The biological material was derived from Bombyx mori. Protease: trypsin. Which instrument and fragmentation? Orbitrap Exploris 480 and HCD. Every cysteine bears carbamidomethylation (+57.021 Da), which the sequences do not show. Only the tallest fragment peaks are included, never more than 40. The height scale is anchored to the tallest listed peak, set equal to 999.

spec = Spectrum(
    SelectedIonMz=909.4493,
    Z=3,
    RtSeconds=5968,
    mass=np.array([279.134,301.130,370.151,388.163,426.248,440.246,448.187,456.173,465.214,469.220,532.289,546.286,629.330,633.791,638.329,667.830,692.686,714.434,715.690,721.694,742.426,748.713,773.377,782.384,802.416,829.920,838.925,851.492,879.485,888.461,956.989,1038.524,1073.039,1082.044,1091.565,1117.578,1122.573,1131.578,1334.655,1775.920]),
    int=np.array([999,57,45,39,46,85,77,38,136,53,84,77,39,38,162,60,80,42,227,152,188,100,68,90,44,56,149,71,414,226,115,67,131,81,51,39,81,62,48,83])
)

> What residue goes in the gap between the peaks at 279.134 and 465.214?
A residue mass of 186.079, that of tryptophan (W), matches the observed gap of 186.080.

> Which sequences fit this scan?
  FRVEPLHPDQDQTLVHYSVWPY, very high

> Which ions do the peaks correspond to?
{"y2": 279.134, "internal HY": 301.130, "internal HYS-H2O": 370.151, "internal HYS": 388.163, "b7 2+": 440.246, "internal PDQD": 456.173, "y3": 465.214, "b4": 532.289, "b9 2+": 546.286, "b11 2+": 667.830, "a6": 714.434, "b6": 742.426, "b13-H2O 2+": 773.377, "b13 2+": 782.384, "b14-H2O 2+": 829.920, "b14 2+": 838.925, "a7": 851.492, "b7": 879.485, "b15 2+": 888.461, "b16 2+": 956.989, "b17 2+": 1038.524, "b18-H2O 2+": 1073.039, "b18 2+": 1082.044, "b9": 1091.565, "b19-H2O 2+": 1122.573, "b19 2+": 1131.578, "b11": 1334.655, "b15": 1775.920}

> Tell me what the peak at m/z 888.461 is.
Peak at m/z 888.461, assigned b15 2+: the first 15 residues (FRVEPLHPDQDQTLV), charge 2+.

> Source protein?
Vitellogenin (VG, Q27309), residues 1031 to 1052; number of other genes with the same peptide: 1.

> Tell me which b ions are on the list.
b4, b6, b7, b9, b11, b13, b14, b15, b16, b17, b18 and b19.

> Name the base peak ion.
At m/z 279.134 the ion is y2, which denotes the last 2 residues (PY), charge 1+.